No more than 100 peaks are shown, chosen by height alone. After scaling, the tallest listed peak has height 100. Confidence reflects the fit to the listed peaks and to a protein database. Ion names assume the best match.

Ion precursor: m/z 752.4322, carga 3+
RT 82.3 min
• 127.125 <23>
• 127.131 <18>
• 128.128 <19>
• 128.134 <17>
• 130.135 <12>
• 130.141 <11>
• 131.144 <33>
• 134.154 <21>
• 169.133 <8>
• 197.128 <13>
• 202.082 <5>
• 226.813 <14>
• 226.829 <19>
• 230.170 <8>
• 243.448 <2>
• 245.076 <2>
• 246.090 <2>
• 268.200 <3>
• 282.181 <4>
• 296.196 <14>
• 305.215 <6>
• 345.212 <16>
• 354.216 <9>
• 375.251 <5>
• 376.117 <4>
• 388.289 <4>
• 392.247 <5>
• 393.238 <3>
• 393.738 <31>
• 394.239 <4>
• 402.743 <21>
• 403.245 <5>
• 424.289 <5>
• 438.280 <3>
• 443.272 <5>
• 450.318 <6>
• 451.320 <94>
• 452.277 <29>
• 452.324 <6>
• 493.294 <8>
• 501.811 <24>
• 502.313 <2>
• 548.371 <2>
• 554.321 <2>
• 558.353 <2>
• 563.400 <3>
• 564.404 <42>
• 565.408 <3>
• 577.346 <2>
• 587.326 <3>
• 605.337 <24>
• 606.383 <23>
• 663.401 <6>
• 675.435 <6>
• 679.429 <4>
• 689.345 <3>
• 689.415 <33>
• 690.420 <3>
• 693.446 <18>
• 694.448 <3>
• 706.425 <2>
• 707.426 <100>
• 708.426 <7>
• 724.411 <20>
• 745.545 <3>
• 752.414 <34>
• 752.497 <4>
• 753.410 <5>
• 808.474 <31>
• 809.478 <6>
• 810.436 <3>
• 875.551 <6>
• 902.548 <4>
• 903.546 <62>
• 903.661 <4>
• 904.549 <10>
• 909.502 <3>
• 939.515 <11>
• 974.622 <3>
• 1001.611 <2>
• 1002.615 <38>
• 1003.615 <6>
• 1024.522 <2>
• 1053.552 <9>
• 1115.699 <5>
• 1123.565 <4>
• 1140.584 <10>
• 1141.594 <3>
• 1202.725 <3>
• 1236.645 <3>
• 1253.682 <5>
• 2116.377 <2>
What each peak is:
mz,ion
127.125,reporter ion
127.131,reporter ion
128.128,reporter ion
128.134,reporter ion
130.135,reporter ion
130.141,reporter ion
131.144,reporter ion
134.154,reporter ion
169.133,internal PV-CO
197.128,internal PV
202.082,internal SN
245.076,internal DE
246.090,internal NM
296.196,internal PVV
305.215,intact tag
376.117,internal MDE
392.247,b1
451.320,y1
452.324,y1 isotope
493.294,b2
564.404,y2
565.408,y2 isotope
606.383,b3
675.435,y3-H2O
679.429,a4
689.415,b4-H2O
690.420,b4-H2O isotope
693.446,y3
694.448,y3 isotope
707.426,b4
708.426,b4 isotope
808.474,y4
809.478,y4 isotope
875.551,a6
903.546,b6
904.549,b6 isotope
939.515,y5
974.622,a7
1002.615,b7
1003.615,b7 isotope
1053.552,y6
1115.699,b8
1123.565,y7-NH3
1140.584,y7
1141.594,y7 isotope
1202.725,b9
1236.645,y8-NH3
1253.682,y8
Best match: [TMTpro]-STLTPVVISNMDEIK[TMTpro] - 99%
PTMs: a TMTpro tag on the N-terminus and a TMTpro tag on K15 | Precursor mass error: +0.4 ppm | Backbone bonds with an ion: 13 of 14 | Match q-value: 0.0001 | Order not shown by the fragments: P5-V6

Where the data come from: Proteolysis: trypsin. Instrument: Orbitrap Fusion Lumos.